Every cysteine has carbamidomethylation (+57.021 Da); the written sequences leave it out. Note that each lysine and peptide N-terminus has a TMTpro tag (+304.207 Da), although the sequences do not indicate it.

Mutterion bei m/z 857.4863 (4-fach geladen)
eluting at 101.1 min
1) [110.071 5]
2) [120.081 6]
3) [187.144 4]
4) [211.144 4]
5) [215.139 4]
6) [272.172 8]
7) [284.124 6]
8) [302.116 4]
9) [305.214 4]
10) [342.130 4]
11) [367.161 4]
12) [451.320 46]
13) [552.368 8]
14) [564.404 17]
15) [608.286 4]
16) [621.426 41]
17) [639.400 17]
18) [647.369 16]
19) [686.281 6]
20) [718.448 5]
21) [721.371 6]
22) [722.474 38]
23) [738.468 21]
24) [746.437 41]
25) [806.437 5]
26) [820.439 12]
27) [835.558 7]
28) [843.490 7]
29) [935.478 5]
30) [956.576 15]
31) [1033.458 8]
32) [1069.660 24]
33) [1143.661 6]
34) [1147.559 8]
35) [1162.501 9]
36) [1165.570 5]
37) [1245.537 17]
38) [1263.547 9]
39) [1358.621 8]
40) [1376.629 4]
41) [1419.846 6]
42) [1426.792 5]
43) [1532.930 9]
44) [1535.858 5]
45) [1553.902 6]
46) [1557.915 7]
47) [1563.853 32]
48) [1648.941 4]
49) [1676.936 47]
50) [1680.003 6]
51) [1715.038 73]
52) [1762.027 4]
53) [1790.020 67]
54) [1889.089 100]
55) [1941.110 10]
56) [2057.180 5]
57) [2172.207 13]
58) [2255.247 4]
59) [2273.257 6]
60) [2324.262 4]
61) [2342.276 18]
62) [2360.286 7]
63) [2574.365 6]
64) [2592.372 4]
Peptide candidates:
#1 DINVPLLPMEHLIVPADTSMTLTGLK [0.99]
Mass error: -0.1 ppm
Explained intensity: 67%
From protein: protein-tyrosine-phosphatase (Ptprd, A0ABK0LD14)
Peak identities: immonium H = 110.071 | internal TL-CO = 187.144 | internal PL = 211.144 | internal TL = 215.139 | internal PAD = 284.124 | cleaved tag = 305.214 | y1 = 451.320 | y2 = 564.404 | internal PMEHL = 608.286 | y3 = 621.426 | b3 = 647.369 | internal PMEHLI = 721.371 | y4 = 722.474 | b4 = 746.437 | y5 = 835.558 | b5 = 843.490 | b6 = 956.576 | b7 = 1069.660 | b10 = 1426.792 | a11 = 1535.858 | b11 = 1563.853 | a12 = 1648.941 | b12 = 1676.936 | a13 = 1762.027 | b13 = 1790.020 | b14 = 1889.089 | b16 = 2057.180 | b17 = 2172.207 | b18-H2O = 2255.247 | b18 = 2273.257 | b19-H2O = 2342.276 | b19 = 2360.286 | b21-H2O = 2574.365 | b21 = 2592.372

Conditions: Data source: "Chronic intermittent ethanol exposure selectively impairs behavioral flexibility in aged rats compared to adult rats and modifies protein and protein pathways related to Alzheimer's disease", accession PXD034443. The material is from Rattus norvegicus. The sample: material: hippocampus; time: aged (70 weeks old at start); tmt mix: ethanol gavage and water gavage rats; fraction: 12. Peptides were produced with trypsin as the protease. Spectrometer: Q Exactive HF.